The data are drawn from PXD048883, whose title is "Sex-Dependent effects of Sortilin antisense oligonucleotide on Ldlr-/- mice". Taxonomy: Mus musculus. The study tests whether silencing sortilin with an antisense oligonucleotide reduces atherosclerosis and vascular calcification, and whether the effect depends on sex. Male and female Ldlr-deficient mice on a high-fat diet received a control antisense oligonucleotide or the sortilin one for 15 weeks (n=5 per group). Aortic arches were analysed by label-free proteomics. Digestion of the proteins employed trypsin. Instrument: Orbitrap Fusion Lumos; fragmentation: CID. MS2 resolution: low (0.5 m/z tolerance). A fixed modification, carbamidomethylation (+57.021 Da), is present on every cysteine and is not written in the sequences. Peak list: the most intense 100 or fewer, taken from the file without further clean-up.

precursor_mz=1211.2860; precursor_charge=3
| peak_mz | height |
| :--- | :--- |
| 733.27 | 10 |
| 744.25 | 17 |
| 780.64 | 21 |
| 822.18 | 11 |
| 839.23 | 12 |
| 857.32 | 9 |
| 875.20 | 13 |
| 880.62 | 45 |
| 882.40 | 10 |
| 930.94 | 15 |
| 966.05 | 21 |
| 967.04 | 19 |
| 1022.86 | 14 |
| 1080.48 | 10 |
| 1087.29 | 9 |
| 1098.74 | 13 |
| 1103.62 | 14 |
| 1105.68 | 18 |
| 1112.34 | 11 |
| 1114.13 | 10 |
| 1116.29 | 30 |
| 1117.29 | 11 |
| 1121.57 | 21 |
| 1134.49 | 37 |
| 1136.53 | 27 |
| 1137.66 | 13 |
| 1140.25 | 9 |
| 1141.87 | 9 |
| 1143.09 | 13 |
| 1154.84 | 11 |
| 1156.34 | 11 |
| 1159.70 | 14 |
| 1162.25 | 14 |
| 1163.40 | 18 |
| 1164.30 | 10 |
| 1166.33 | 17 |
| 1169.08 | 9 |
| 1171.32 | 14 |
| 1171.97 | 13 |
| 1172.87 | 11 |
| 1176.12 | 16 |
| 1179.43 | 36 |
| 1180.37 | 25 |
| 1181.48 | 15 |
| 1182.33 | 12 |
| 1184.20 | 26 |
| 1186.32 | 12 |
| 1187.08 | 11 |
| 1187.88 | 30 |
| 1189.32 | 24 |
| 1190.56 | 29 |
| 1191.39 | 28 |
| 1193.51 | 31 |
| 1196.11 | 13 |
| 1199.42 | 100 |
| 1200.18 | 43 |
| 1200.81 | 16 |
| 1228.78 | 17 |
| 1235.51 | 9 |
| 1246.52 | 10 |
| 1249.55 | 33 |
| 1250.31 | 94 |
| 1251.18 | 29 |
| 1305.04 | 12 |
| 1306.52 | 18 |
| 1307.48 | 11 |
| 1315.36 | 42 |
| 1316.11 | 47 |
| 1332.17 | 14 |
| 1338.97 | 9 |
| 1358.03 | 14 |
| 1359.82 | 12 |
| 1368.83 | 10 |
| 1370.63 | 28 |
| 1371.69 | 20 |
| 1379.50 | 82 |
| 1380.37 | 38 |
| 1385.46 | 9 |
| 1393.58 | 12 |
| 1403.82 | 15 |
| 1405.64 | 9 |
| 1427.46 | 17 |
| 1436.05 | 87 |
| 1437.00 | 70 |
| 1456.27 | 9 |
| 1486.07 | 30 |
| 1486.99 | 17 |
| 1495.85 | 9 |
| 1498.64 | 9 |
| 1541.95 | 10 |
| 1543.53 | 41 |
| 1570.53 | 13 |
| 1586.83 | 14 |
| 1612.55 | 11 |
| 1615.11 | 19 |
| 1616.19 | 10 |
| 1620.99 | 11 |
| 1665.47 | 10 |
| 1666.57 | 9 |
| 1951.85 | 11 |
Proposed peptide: GSSATGSDVIQMTPQEIAVSLRPGEQTTFQLQVR
Confidence in the match: 0.90
PTMs: none
Chemical formula: C154H255N45O54S
Calculated monoisotopic mass: 3630.8312 Da
Mass error: +1.4 ppm
Bonds covered: 10 of 33
Source protein: Integrin beta-5 (Itgb5, O70309)
Fragment annotation:
| m/z | ion |
|---|---|
| 744.25 | b9-H2O |
| 780.64 | y13++ |
| 857.32 | b10-H2O |
| 880.62 | y15++ |
| 1103.62 | y9-NH3 |
| 1134.49 | b12 |
| 1199.42 | y21++ |
| 1235.51 | b13 |
| 1249.55 | y10 or y22++ |
| 1315.36 | y23++ |
| 1379.50 | y24++ |
| 1403.82 | y12 |
| 1436.05 | y25++ |
| 1615.11 | y29++ |
| 1665.47 | y30++ |